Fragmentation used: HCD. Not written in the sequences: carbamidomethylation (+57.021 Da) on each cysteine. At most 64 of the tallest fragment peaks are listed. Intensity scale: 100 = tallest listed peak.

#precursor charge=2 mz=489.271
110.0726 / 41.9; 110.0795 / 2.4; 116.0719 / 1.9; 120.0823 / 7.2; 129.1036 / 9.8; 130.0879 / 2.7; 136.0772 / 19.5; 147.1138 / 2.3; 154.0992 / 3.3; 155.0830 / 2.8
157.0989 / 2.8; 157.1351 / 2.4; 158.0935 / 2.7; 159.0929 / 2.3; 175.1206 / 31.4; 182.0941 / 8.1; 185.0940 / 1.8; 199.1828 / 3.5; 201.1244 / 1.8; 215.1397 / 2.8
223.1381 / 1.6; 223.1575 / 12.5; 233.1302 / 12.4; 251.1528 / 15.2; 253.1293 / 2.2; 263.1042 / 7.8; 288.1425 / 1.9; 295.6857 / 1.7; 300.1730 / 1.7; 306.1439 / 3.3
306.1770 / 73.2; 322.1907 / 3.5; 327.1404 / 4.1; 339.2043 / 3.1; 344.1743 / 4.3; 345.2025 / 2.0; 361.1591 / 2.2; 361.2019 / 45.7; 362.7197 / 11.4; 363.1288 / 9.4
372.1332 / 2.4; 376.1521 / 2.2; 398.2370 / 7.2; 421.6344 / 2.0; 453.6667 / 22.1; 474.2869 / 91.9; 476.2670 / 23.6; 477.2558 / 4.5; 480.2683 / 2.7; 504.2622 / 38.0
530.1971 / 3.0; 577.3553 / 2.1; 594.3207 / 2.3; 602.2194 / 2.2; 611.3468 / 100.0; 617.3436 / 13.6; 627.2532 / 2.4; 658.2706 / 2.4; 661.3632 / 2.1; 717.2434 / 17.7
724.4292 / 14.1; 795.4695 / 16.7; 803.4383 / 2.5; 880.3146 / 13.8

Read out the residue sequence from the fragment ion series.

The precursor at m/z 489.271, charge 2+, has a neutral mass of 976.527 Da.

y series (read from the C-terminus; start 19.018, water plus a proton):
y1 175.1206: +156.1028 = R
y2 361.2019: +186.0813 = W
y3 474.2869: +113.0850 = L/I
y4 611.3468: +137.0599 = H
y5 724.4292: +113.0824 = L/I
y6 795.4695: +71.0403 = A
End of the y ladder to MH+: 182.07 = a gap of unknown composition

b ladder, starting at 1.007 for a proton, read from the N-terminus:
b 504.2622: +503.2549 = a gap of unknown composition
b 617.3436: +113.0814 = L/I
MH+ minus water minus the last b ion: 342.18 = a gap that fits R + W (order open)

What the steps support is <182.07>ALHLWR; they leave the rest open. Any L could be I.

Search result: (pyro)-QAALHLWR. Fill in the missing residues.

182.07 Da is (pyro)-QA, whose residues add up to 182.069.
Its calculated mass is 976.524 Da, and the precursor gives 976.527.

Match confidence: near certain, 99%
What each peak is: 110.0726 [imm H]; 155.0830 [a2]; 158.0935 [y1-NH3]; 159.0929 [imm W]; 175.1206 [y1]; 223.1575 [int(LH-CO)]; 251.1528 [int(LH)]; 300.1730 [b6-H2O++]; 306.1770 [y4++]; 322.1907 [int(ALH)]; 344.1743 [y2-NH3]; 361.2019 [y2]; 362.7197 [y5++]; 398.2370 [y6++]; 474.2869 [y3]; 476.2670 [a5]; 480.2683 [parent-H2O++]; 504.2622 [b5]; 594.3207 [y4-NH3]; 611.3468 [y4]; 617.3436 [b6]; 724.4292 [y5]; 795.4695 [y6]